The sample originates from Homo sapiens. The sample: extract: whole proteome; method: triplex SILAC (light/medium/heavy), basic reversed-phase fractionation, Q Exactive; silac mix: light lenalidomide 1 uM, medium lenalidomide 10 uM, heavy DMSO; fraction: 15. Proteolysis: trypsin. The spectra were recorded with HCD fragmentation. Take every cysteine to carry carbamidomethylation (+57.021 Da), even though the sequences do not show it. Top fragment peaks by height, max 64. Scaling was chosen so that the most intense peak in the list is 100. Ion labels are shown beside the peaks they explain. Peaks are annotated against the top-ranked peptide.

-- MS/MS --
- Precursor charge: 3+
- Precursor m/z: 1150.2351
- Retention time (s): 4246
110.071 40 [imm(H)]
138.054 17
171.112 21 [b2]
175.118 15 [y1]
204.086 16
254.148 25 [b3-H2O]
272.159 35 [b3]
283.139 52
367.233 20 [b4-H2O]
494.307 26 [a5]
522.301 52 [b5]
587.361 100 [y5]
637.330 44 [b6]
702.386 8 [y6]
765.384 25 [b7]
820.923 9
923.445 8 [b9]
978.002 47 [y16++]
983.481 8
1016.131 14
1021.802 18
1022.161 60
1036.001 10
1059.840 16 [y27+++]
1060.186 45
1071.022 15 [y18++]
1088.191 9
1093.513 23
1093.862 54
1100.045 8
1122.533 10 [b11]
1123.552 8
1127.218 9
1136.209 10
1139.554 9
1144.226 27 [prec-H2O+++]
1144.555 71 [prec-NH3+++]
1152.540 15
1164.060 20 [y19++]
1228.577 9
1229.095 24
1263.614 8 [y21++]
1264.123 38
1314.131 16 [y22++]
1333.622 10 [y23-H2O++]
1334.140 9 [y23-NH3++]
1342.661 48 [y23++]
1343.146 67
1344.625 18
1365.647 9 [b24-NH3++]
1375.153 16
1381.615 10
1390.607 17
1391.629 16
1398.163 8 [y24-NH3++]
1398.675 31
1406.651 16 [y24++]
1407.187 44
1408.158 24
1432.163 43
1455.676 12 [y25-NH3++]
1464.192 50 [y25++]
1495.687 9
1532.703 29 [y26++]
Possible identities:
* AVTLHDQGTAQWADLSSQFYLREEDIGKNR 0.90
PTMs: none
Elemental formula: C150H230N44O50
Calculated mass: 3447.6807 Da
Mass error: +0.8 ppm
Matched intensity: 53%
Protein: Ubiquitin-like modifier-activating enzyme 1 (UBA1, P22314)
Protein positions: 98-127
Protein's organism: Homo sapiens